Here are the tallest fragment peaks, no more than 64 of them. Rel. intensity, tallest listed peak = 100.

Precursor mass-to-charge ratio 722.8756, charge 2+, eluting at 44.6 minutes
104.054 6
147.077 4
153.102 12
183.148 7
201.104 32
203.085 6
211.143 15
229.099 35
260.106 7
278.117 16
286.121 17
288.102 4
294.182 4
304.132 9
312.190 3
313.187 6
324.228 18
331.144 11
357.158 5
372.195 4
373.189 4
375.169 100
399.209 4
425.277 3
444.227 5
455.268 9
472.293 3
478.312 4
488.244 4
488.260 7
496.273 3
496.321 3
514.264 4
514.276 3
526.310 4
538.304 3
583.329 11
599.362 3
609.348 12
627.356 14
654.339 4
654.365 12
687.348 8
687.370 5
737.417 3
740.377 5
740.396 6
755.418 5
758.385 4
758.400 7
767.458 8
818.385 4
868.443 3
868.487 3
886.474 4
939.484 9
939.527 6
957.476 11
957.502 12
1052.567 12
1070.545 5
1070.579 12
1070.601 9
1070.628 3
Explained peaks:
| m/z | ion |
|---|---|
| 147.077 | y2 +GA |
| 278.117 | y3 +M |
| 375.169 | y4 +P |
| 488.260 | y5 +L |
| 687.348 | y7 +QA |
| 818.385 | y8 +M |
| 203.085 | b2 +MA |
| 304.132 | b3 +T |
| 514.264 | b5 +PL |
| 627.356 | b6 +L |
| 758.400 | b7 +M |
| 886.474 | b8 +Q |
| 957.502 | b9 +A |
| 1070.579 | b10 +L |
| 260.106 | y3-H2O |
| 357.158 | y4-H2O |
| 286.121 | b3-H2O |
| 496.273 | b5-H2O |
| 609.348 | b6-H2O |
| 740.377 | b7-H2O |
| 868.443 | b8-H2O |
| 939.484 | b9-H2O |
| 1052.567 | b10-H2O |
| 599.362 | a6 |
| 183.148 | int. PL-CO |
| 201.104 | int. PM-CO |
| 211.143 | int. PL |
| 229.099 | int. PM |
| 294.182 | int. TPL-H2O |
| 312.190 | int. TPL |
| 313.187 | int. QAL |
| 324.228 | int. PLL |
| 331.144 | int. MQA |
| 373.189 | int. LMQ |
| 399.209 | int. LPMG |
| 425.277 | int. TPLL |
| 444.227 | int. LMQA |
| 455.268 | int. PLLM |
| 583.329 | int. PLLMQ |
| 654.365 | int. PLLMQA |
| 104.054 | imm(M) |
Candidate sequences: {"MATPLLMQALPMGA": "almost certain"}
Elemental formula: C63H109N15O17S3 | Mass error: +5.4 ppm | Bond coverage: 10 of 13 | Organism: Homo sapiens | Neutral mass: 1443.737 Da | Residues the ladder does not order: M1-A2, P4-L5, G13-A14

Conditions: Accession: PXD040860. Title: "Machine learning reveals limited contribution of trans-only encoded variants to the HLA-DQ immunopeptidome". Source organism: Homo sapiens. Sample details: run type: fraction series; strain: IHW09023; material: HLA-homozygous B lymphoblastoid cells; medium: RPMI with 15% fetal bovine serum and sodium pyruvate; extract: HLA-DQ-bound peptides (SPVL3 antibody affinity eluate); fraction: RP-HPLC fraction 26. The peptides were analyzed without enzymatic digestion. What were the spectra measured on? TripleTOF 5600.